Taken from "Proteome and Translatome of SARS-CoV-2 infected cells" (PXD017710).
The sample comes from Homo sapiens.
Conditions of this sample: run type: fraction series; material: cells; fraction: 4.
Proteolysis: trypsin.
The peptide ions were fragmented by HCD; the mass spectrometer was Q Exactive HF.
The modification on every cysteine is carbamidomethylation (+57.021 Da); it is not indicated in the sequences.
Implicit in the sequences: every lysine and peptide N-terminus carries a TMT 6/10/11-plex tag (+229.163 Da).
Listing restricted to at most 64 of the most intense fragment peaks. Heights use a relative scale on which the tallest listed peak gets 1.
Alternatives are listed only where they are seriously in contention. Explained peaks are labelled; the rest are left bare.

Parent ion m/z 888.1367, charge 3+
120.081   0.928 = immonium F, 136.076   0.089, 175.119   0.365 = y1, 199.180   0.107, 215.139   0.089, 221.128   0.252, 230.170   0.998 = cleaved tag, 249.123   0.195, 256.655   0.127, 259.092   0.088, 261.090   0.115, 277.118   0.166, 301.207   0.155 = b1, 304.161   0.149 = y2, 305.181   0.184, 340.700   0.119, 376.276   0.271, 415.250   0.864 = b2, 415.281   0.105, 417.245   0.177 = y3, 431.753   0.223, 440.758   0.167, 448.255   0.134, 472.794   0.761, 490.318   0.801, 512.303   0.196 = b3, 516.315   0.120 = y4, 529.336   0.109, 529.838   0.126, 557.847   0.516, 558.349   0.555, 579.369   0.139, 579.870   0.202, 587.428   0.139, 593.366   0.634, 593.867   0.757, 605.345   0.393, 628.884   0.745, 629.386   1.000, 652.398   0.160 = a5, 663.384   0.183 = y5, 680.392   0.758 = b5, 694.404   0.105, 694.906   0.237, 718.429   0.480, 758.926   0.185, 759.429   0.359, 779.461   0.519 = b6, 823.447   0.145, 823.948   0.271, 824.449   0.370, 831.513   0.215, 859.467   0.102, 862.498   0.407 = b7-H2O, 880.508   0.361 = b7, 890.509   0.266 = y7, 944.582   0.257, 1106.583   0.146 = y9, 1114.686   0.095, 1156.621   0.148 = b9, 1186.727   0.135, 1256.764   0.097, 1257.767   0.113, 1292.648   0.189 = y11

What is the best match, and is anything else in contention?
ANPPAVTFELTGETDNIFVIER
Posterior probability: 0.99
Competing matches: nothing close

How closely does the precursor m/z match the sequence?
From the calculated m/z, 888.1357, an error of +1.1 ppm follows.

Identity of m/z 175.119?
m/z 175.119 represents y1, namely the last residue (R), charge 1+.

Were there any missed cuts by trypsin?
No missed cleavages.